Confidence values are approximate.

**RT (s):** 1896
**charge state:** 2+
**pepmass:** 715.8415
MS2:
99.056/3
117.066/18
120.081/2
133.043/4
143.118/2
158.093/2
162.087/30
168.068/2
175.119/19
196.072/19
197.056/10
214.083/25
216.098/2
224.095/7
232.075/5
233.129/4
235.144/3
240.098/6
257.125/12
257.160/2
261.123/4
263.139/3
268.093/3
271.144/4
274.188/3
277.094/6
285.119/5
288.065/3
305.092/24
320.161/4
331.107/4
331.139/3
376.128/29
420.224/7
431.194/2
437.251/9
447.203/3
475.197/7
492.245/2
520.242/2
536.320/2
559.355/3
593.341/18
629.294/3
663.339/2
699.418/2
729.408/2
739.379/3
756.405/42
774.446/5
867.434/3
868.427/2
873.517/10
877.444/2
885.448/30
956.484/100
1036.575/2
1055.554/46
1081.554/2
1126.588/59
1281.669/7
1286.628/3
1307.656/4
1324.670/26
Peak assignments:
- a1, 117.066
- C(cam) immonium, 133.043
- y1-NH3, 158.093
- y1, 175.119
- int(C(cam)A), 232.075
- int(VY-CO), 235.144
- y2-NH3, 257.160
- int(VY), 263.139
- y2, 274.188
- a2, 277.094
- b2, 305.092
- int(YGV), 320.161
- b3, 376.128
- y3-NH3, 420.224
- y3, 437.251
- a4, 447.203
- b4, 475.197
- y4, 536.320
- y5, 593.341
- y6-NH3, 739.379
- y6, 756.405
- y7-H2O, 867.434
- y7-NH3, 868.427
- y7, 885.448
- y8, 956.484
- y9, 1055.554
- y10, 1126.588
- y11, 1286.628
Top candidate: (cam)-SC(cam)AVAEYGVYVR (confidence 85%)
Elemental formula: C62H95N17O20S | Precursor mass error: +1.7 ppm | Matched intensity: 67% | Bonds covered: 11 of 11 | Source protein: Haptoglobin (Hp, Q61646) | Location: 321-332 | Order not fixed by the main ion series: none

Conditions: Material from Mus musculus was analysed. The study asks whether intra-articular senolytic treatment (UBX0101, a p53/MDM2 interaction inhibitor) changes oxidative post-translational modifications (advanced glycation and lipoxidation end products) and protein abundance in knee joint cartilage of young and aged mice with surgically induced osteoarthritis. Young (10 week) and aged (19 month) male mice received anterior cruciate ligament transection and then vehicle or UBX0101 injections, and cartilage proteins were analysed by label-free proteomics. Recorded for this sample: strain: C57BL/6; material: knee joint cartilage; health: osteoarthritis (anterior cruciate ligament transection). Digestion was done with trypsin. Instrument = Q Exactive HF.